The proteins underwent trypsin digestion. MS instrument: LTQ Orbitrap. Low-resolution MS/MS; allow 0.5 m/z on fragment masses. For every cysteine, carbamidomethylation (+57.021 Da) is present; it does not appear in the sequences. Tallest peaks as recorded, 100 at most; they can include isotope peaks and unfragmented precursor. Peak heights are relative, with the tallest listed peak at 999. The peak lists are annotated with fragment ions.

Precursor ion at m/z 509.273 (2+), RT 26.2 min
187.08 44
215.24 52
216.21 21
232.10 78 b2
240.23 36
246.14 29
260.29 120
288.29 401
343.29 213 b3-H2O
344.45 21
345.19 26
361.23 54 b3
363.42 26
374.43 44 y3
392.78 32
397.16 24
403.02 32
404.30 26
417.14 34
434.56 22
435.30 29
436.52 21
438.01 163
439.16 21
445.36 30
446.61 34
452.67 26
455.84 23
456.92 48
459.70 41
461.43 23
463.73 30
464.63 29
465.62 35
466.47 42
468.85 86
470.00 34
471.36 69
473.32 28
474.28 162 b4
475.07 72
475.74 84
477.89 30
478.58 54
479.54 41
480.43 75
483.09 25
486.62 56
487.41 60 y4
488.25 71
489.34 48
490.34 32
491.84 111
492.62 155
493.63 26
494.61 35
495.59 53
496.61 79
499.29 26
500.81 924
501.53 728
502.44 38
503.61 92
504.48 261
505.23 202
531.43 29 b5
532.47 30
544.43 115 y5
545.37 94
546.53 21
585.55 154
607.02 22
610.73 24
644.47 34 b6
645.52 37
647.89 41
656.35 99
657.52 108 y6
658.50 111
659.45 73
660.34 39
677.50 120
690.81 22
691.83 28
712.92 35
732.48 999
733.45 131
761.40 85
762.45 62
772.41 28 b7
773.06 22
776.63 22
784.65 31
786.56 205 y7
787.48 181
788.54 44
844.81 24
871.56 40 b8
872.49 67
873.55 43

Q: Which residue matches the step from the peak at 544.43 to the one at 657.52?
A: For a gap of 113.09, the match is leucine or isoleucine (L/I), with residue mass 113.08.

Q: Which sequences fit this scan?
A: ACELGLQVK, confident, 99%

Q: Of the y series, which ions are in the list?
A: y3, y4, y5, y6 and y7.

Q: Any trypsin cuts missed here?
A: No, none.